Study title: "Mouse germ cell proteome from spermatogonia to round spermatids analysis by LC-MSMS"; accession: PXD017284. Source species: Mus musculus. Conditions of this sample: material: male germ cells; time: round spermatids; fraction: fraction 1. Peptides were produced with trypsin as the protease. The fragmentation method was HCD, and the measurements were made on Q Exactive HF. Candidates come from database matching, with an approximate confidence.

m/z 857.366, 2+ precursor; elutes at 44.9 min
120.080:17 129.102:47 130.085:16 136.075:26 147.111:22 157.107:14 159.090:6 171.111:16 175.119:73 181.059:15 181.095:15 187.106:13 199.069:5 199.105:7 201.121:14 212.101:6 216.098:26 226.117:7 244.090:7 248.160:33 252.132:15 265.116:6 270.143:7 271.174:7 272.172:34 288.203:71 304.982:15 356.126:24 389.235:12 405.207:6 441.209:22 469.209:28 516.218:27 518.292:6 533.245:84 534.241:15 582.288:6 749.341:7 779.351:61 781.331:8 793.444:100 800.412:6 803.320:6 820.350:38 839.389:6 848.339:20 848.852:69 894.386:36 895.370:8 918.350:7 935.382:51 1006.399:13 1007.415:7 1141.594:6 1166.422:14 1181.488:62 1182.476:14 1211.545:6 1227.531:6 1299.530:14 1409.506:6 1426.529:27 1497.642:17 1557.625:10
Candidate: RGGFDATDDAC(cam)MELR
Reliability: 90%
Modified residues: carbamidomethylation on C11 | Chemical formula: C68H108N22O26S2 | Bonds covered: 6 of 14 | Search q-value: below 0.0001 | Source protein: Bromodomain adjacent to zinc finger domain protein 1A (Baz1a, O88379) | Precursor neutral mass: 1712.717 Da
What each peak is: 175.119 = y(1) | 288.203 = y(2) | 779.351 = y(6) | 894.386 = y(7) | 1181.488 = y(10) | 1557.625 = y(14) | 533.245 = b(5) | 820.350 = b(8) | 935.382 = b(9) | 1426.529 = b(13) | 157.107 = y(1)-H2O | 271.174 = y(2)-NH3 | 516.218 = b(5)-NH3 | 918.350 = b(9)-NH3 | 1409.506 = b(13)-NH3 | 848.852 = p-NH3 2+ | 120.080 = immonium F